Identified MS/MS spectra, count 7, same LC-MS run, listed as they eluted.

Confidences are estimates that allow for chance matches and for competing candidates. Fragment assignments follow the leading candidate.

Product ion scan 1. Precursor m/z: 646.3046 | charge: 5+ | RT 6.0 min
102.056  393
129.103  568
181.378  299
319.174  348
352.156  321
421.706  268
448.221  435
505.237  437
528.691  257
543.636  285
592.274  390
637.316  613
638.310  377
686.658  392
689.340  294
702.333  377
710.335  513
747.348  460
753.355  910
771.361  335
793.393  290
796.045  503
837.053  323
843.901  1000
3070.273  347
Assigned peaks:
ion	m/z
y3 +SGR	319.174
y4 +E	448.221
y5 +G	505.237
y6 +S	592.274
y13^2+	702.333
y16^2+ +PGE	843.901
y20^3+	686.658
y21^3+ +A	710.335
y22^3+ +E	753.355
y24^3+ +GA	796.045
b9^2+	421.706
b17^2+	771.361
b25^3+	793.393
y7-H2O^2+	352.156
imm(E)	102.056
Top hit: VKDEAGGGQGAEAGGKEPGEPRQTAEESGESGR (confidence 0.90)
Precursor error: +4.4 ppm | Backbone bonds with an ion: 11 of 32 | Source protein: Protein GrpE (grpE, A0A8S0VVF0)

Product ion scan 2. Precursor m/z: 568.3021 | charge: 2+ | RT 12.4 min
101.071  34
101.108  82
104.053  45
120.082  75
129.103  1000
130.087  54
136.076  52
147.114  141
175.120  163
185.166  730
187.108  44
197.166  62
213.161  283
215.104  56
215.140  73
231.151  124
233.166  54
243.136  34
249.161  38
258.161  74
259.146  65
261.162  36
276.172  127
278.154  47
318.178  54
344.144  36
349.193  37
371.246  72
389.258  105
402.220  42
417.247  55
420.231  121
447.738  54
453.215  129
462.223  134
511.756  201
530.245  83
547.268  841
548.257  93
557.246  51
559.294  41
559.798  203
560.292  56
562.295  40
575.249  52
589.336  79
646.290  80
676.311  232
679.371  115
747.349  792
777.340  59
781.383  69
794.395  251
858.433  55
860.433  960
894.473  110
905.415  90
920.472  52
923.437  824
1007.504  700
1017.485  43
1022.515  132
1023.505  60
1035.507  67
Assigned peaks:
ion	m/z
y1 +R	175.120
y5	547.268
y6 +E	676.311
y7 +A	747.349
y8 +I	860.433
y9 +F	1007.504
b2 +KF	276.172
b3 +I	389.258
b5 +AE	589.336
y5-NH3	530.245
b2-H2O	258.161
b2-NH3	259.146
b3-H2O	371.246
a1	101.108
parent-H2O^2+	559.294
int FI-CO	233.166
int FI	261.162
imm(M)	104.053
imm(F)	120.082
Top hit: KFIAEPGSMR (confidence 0.99)
Precursor error: +3.6 ppm | Backbone bonds with an ion: 6 of 9 | Source protein: Acylase ACY 1 (DEACI_1130, A0A8S0XVS0)

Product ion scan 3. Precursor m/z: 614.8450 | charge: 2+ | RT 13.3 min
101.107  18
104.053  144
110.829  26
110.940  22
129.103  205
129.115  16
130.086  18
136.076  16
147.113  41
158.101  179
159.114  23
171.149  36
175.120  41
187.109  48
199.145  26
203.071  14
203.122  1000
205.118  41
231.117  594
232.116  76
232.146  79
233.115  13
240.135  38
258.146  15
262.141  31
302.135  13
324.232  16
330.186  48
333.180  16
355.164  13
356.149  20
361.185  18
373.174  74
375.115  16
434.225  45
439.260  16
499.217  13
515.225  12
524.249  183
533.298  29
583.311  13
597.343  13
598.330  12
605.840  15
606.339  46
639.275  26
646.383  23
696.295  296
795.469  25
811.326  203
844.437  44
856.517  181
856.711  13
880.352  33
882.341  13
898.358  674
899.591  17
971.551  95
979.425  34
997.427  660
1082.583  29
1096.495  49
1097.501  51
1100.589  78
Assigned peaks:
ion	m/z
y1 +K	147.113
y2 +D	262.141
y3 +A	333.180
y4 +T	434.225
y5 +V	533.298
y6 +L	646.383
y8 +PL	856.517
y9 +D	971.551
y10 +E	1100.589
b2 +KE	258.146
b3 +D	373.174
b5 +PL	583.311
b7 +LV	795.469
b10 +TAD	1082.583
y1-H2O	129.103
y1-NH3	130.086
b2-H2O	240.135
b3-H2O	355.164
b3-NH3	356.149
a1	101.107
parent-H2O^2+	605.840
parent-NH3^2+	606.339
Top hit: KEDPLLVTADK (confidence 0.90)
Precursor error: +3.6 ppm | Backbone bonds with an ion: 9 of 10 | Source protein: ATP-dependent Clp protease ATP-binding subunit ClpX (clpX, A0A8S0WKL2)
Probable co-eluting peptide: MVVSDGDYEGR, 2+, precursor 614.27. Ions: y1 175.120, b2 231.117, b3 330.186, y3 361.185, y4 524.249, y5 639.275, y6 696.295, y7 811.326, y8 898.358, y9 997.427, y10 1096.495

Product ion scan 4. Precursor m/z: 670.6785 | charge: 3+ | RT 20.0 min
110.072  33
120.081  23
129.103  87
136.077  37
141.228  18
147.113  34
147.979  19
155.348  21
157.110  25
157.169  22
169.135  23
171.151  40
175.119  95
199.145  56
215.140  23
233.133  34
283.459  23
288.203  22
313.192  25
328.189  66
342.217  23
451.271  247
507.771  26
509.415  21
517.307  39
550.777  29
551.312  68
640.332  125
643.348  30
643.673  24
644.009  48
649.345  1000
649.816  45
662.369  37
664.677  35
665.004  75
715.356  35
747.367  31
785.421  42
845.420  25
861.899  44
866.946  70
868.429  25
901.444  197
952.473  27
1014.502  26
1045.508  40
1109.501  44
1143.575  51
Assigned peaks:
ion	m/z
y1 +R	175.119
y4 +QLT	517.307
y7^2+ +LRD	451.271
y9^2+ +AE	551.312
b9	1109.501
b12^2+ +LRD	747.367
y1-H2O	157.110
y13-NH3^2+	785.421
y14-NH3^2+	866.946
b7-CH4SO	845.420
b9-CH4SO	1045.508
a2	233.133
parent-CH4SO^3+	649.345
parent-H2O^3+	664.677
parent-NH3^3+	665.004
imm(Y)	136.077
Top hit: M(+15.99)LYEAREAELRDQLTR (confidence 0.90)
Precursor error: +6.8 ppm | Backbone bonds with an ion: 4 of 15 | Source protein: PD-(D/E)XK nuclease family transposase (DEACI_2145, A0A8S0X265)

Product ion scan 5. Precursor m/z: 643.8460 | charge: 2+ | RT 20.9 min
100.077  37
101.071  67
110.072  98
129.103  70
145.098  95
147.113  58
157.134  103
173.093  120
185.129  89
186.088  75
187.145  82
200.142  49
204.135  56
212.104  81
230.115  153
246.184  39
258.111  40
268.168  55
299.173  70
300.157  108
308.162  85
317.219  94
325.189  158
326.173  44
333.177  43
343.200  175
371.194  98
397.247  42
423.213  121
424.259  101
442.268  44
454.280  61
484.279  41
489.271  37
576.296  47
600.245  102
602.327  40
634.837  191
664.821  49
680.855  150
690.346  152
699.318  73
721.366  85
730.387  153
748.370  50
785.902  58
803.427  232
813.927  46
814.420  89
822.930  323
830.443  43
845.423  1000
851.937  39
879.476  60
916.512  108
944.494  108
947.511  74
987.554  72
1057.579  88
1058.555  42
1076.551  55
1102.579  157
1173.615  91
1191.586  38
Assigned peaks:
ion	m/z
y1 +K	147.113
y2 +V	246.184
y7	748.370
y8 +P	845.423
y8^2+	423.213
y9 +V	944.494
y10 +L	1057.579
b2 +QT	230.115
b3 +L	343.200
b4 +V	442.268
y1-H2O	129.103
b2-H2O	212.104
b3-H2O	325.189
b3-NH3	326.173
b4-H2O	424.259
a1	101.071
parent-H2O^2+	634.837
int PGMNAE	600.245
Top hit: QTLVPGMNAEVK (confidence 0.98)
Precursor error: +5.8 ppm | Backbone bonds with an ion: 6 of 11 | Source protein: Biotin-lipoyl like (DEACI_0230, A0A8S0WKU0)
Probable co-eluting peptide: IADALLNSGVADK, 2+, precursor 643.85. Ions: b2 185.129, b3 300.157, y3 333.177, b4 371.194, b5 484.279, y5 489.271, y7 690.346, y8 803.427, y9 916.512, y10 987.554, y11 1102.579, y12 1173.615

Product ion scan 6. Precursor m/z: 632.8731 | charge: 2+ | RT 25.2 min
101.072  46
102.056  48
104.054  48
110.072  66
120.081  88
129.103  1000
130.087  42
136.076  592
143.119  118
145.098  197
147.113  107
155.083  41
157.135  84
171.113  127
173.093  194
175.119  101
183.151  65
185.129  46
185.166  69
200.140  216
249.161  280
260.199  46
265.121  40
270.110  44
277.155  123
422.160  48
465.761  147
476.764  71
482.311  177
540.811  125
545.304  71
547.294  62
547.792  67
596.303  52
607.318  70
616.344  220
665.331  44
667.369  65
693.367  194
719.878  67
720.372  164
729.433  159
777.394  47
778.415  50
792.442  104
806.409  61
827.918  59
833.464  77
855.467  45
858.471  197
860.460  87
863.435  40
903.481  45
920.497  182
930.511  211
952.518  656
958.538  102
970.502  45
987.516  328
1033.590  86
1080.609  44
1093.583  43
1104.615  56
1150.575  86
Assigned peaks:
ion	m/z
y1 +K	147.113
y2 +L	260.199
y7	855.467
y8 +P	952.518
y8^2+	476.764
y9 +K	1080.609
y9^2+	540.811
b2 +IA	185.129
y1-H2O	129.103
y1-NH3	130.087
a2	157.135
int PGD	270.110
imm(F)	120.081
imm(Y)	136.076
Top hit: IAKPGDFYLLK (confidence 0.99)
Precursor error: +7.1 ppm | Backbone bonds with an ion: 5 of 10 | Source protein: N-acetylmuramoyl-L-alanine amidase (DEACI_0509, A0A8S0Y1S1)
Probable co-eluting peptide: IYEEIAEQLR, 2+, precursor 632.34. Ions: y1 175.119, b2 277.155, y4 545.304, y5 616.344, y6 729.433, y7 858.471, y8 987.516, y9 1150.575

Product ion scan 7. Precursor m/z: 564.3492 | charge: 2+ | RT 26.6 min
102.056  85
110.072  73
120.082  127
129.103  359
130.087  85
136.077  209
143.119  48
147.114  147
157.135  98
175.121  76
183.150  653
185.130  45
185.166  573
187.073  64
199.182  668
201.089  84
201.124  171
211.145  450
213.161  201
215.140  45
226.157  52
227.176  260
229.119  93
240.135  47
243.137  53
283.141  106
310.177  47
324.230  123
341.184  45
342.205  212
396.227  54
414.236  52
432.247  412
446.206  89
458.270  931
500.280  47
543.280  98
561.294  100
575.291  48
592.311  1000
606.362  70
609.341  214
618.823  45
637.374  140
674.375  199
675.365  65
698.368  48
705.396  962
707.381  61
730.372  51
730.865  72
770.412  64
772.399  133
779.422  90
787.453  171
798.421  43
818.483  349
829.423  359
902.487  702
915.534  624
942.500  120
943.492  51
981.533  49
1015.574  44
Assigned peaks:
ion	m/z
y1 +K	147.114
y2 +Y	310.177
y5 +PNA	592.311
y6 +L	705.396
y7 +I	818.483
y8 +P	915.534
y8^2+	458.270
b2 +VL	213.161
y1-H2O	129.103
y1-NH3	130.087
a2	185.166
int LP-CO	183.150
int LP	211.145
int PNA	283.141
int LPI	324.230
int LPNA	396.227
int PNAY	446.206
int PILPNA	606.362
imm(Y)	136.077
Top hit: VLPILPNAYK (confidence 0.99)
Precursor error: +7.8 ppm | Backbone bonds with an ion: 6 of 9 | Source protein: NADH-dependent phenylglyoxylate dehydrogenase subunit epsilon (DEACI_1343, A0A8S0X4C0)
Probable co-eluting peptide: LIDILEPTSK, 2+, precursor 564.83. Ions: b2 227.176, b3 342.205, y4 432.247, y5 561.294, y6 674.375, y8 902.487, y9 1015.574

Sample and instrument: Origin (species): Acididesulfobacillus acetoxydans. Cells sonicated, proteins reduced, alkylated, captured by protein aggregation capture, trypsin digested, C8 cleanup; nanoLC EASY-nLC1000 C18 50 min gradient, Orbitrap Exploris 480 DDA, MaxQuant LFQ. Sample details: strain: DSM 29876; material: cells; medium: anoxic basal medium with glycerol and yeast extract; time: mid-exponential phase; treatment: nitrate as electron acceptor (20 mM nitrate). Digestion of the proteins employed trypsin. Spectra were recorded on Orbitrap Exploris 480 using HCD fragmentation.